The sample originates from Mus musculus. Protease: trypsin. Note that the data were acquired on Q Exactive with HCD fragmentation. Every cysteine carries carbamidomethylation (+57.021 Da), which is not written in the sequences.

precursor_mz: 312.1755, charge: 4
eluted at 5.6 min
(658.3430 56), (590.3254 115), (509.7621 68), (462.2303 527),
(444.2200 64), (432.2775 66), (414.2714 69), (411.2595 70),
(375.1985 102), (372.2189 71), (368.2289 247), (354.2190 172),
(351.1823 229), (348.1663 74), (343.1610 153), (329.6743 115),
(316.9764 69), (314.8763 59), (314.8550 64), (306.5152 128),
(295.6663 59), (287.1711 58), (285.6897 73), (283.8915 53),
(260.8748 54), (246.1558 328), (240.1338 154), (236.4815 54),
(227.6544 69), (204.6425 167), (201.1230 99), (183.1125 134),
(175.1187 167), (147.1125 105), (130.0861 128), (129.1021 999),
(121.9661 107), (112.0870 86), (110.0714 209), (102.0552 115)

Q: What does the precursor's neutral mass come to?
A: Result 1244.673 Da; calc: (m/z − 1.00728) × 4.

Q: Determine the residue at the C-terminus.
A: Arginine [R].

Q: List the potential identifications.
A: VKDALEKSEAR - 99%

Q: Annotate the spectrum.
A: {"102.0552": "immonium E", "112.0870": "immonium R-NH3", "175.1187": "y1", "246.1558": "y2", "295.6663": "y5²⁺", "351.1823": "y6-H2O²⁺", "375.1985": "y3", "444.2200": "y4-H2O", "462.2303": "y4", "509.7621": "y9²⁺", "590.3254": "y5"}

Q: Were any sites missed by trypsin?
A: 2 skipped, after K2 and K7.

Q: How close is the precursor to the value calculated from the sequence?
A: Taking 312.1754 as the calculated m/z, the error equals +0.3 ppm.